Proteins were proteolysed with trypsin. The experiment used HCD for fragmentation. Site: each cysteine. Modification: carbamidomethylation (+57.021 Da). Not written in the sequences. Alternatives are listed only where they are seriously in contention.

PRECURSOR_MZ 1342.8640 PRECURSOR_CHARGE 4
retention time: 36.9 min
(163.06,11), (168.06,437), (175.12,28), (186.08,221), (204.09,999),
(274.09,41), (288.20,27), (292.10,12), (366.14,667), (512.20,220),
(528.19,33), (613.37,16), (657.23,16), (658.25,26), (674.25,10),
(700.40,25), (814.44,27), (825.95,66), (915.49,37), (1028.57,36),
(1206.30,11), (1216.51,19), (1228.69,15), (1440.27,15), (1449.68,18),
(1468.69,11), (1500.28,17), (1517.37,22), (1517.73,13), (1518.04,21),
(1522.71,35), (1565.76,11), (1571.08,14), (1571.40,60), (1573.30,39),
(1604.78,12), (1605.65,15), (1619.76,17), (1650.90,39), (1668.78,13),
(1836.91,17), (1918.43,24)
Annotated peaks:
175.12: y1
288.20: y2
613.37: y5
700.40: y6
814.44: y7
915.49: y8
1028.57: y9
1228.69: y11
1650.90: y15
825.95: y15 2+
168.06: ox HexNAc-2H2O
186.08: ox HexNAc-H2O
204.09: ox HexNAc
274.09: ox NeuAc-H2O
292.10: ox NeuAc
366.14: ox HexHexNAc
512.20: ox HexHexNAcFuc
528.19: ox Hex2HexNAc
657.23: ox HexHexNAcNeuAc
1500.28: Y1 2+
1573.30: Y1+Fuc 2+
Best hit: RSNYTPITNVPPEVTVLTNSPVELR plus an N-glycan near 2571 Da; its composition is open, taking the precursor as the M+1 isotope peak (90%)
Precursor neutral mass: 5367.427 Da